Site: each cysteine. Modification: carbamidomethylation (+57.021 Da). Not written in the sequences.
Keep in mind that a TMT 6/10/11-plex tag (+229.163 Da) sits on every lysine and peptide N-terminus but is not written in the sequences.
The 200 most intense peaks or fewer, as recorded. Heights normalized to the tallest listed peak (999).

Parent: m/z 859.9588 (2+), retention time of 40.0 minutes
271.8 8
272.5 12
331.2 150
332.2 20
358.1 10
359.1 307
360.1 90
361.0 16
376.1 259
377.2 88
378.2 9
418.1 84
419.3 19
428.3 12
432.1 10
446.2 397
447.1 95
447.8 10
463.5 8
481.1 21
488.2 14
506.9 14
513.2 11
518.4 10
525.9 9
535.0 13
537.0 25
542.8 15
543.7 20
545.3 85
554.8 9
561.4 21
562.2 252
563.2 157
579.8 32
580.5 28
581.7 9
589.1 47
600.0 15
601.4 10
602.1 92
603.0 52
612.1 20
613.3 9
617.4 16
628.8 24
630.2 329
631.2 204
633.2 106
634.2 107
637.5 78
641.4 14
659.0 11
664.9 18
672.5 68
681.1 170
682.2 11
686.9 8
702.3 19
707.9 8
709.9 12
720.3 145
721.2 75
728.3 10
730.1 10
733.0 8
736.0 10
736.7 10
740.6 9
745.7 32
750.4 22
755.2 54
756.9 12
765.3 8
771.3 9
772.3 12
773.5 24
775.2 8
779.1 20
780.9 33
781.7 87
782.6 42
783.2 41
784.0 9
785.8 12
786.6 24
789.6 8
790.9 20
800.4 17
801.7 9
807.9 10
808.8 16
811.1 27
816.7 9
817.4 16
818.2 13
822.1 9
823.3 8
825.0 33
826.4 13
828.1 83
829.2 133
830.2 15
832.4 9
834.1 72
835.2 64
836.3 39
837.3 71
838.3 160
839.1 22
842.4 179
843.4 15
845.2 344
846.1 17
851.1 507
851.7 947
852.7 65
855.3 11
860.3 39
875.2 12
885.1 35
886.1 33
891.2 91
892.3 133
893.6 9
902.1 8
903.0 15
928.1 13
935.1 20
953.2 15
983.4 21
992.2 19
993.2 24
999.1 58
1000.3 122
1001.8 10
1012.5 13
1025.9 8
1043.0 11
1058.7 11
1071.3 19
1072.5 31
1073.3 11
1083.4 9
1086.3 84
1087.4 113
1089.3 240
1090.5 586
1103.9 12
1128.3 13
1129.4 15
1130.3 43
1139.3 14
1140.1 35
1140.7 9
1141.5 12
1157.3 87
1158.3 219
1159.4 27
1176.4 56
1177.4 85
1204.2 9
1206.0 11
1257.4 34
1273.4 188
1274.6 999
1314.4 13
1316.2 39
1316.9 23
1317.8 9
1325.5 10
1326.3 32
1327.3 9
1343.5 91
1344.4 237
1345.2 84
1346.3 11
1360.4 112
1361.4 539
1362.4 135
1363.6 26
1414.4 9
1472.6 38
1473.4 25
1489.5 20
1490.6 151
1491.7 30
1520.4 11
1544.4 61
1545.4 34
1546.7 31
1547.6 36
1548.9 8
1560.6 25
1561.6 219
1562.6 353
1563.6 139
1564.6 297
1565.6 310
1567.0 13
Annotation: p-NH3++ (851.7), p-H2O++ (851.1), b2 or y6++ (446.2), b4 (630.2), b1 (359.1), y1 (376.1), y2 (562.2), y8 (1089.3), y10 (1273.4), a1 (331.2), y4 (720.3), y11 (1360.4), y3 (633.2), y6 (891.2), b11 (1343.5), b1 13C (360.1), y1 13C (377.2), b10 (1157.3), y8++ or y2-NH3 (545.3), a2 (418.1), b9 (1086.3), y4 13C (721.2), y9 (1176.4)
Likeliest peptide: ESPSPTGNSAWK (0.99)
Modified residues: only the fixed ones
Elemental formula: C70[13C]8H121N17[15N]2O24
Monoisotopic mass: 1717.9041 Da
Precursor error: -0.6 ppm
Matched intensity: 33%
Backbone bonds with an ion: 9 of 11
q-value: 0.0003
Protein: Capping protein inhibiting regulator of actin like (Cracdl, E9Q3M9)
Protein positions: 44-55
Organism: Mus musculus
Observed mass: 1717.903 Da
Residues the ladder does not order: P5-T6, G7-N8

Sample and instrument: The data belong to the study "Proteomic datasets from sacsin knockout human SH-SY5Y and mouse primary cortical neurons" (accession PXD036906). Derived from Mus musculus. Digest: trypsin. The technique used to fragment the peptides was CID. The fragment scans are low resolution (about ±0.5 m/z).